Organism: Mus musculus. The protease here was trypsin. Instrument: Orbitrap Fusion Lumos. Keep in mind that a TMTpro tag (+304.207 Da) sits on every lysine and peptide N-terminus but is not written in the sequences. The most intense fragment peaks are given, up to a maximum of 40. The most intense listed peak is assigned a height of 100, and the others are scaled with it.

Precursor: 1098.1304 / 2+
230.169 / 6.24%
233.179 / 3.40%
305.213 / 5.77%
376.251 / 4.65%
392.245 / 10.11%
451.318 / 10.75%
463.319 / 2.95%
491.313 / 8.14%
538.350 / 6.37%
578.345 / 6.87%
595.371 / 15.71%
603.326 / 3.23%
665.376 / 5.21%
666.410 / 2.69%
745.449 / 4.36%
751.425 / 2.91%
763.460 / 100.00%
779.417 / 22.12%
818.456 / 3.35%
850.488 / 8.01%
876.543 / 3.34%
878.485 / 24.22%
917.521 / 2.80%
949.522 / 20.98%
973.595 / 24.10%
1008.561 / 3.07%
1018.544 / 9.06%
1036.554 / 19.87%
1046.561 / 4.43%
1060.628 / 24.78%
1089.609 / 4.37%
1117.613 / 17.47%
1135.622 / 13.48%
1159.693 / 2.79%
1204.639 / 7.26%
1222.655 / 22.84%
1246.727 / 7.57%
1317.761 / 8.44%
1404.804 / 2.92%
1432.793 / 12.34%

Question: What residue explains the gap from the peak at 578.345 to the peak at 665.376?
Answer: Peak-to-peak difference 87.031; matches serine (S), residue mass 87.032.

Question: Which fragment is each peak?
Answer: 305.21 intact tag, 392.25 b(1), 451.32 y(1), 463.32 a(2), 491.31 b(2), 538.35 y(2), 578.35 b(3), 595.37 y(3), 665.38 b(4), 666.41 y(4), 745.45 y(5)-H2O, 751.43 a(5), 763.46 y(5), 779.42 b(5), 850.49 a(6), 876.54 y(6), 878.49 b(6), 949.52 b(7), 973.60 y(7), 1008.56 a(8), 1018.54 b(8)-H2O, 1036.55 b(8), 1060.63 y(8), 1089.61 precursor-NH3++, 1117.61 b(9)-H2O, 1135.62 b(9), 1159.69 y(9), 1204.64 b(10)-H2O, 1222.66 b(10), 1246.73 y(10), 1317.76 y(11), 1404.80 a(12), 1432.79 b(12)

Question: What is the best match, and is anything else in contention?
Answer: SVSSNVASVSPIPAGSK (prob. 99%)

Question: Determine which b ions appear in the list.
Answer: b1, b2, b3, b4, b5, b6, b7, b8, b9, b10 and b12.

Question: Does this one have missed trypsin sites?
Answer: No.

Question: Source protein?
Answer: Cytoplasmic dynein 1 light intermediate chain 1 (Dync1li1, Q8R1Q8), residues 412 to 428.

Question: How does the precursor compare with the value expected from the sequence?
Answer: The theoretical value, m/z 1098.1300, yields a relative error of +0.4 ppm.